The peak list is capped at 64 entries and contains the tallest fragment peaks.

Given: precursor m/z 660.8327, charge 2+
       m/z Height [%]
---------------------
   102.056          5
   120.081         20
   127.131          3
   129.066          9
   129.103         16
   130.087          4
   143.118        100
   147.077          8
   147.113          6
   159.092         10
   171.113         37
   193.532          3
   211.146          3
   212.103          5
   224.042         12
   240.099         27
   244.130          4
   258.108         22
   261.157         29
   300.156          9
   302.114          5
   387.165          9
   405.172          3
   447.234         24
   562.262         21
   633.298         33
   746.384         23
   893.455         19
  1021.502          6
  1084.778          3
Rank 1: GIEQFLADWNK (confidence 99%)
PTMs: none
Chemical formula: C61H89N15O18
Calculated monoisotopic mass: 1319.6510 Da
Share of listed intensity explained: 88%
Backbone bonds with an ion: 9 of 10
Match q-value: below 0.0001
Species: Bacillus subtilis
Precursor neutral mass: 1319.651 Da
Assigned peaks: 102.056 immonium E, 120.081 immonium F, 129.103 y1-H2O, 130.087 y1-NH3, 143.118 a2, 147.113 y1, 159.092 immonium W, 171.113 b2, 240.099 int. EQ-H2O, 244.130 y2-NH3, 258.108 int. EQ, 261.157 y2, 300.156 b3, 302.114 int. DW, 447.234 y3, 562.262 y4, 633.298 y5, 746.384 y6, 893.455 y7, 1021.502 y8

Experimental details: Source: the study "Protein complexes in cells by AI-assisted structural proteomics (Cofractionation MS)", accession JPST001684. The sample analysed here came from Bacillus subtilis subsp. subtilis str. 168. Conditions of this sample: strain: 168. Protease: trypsin. Instrument = Q Exactive.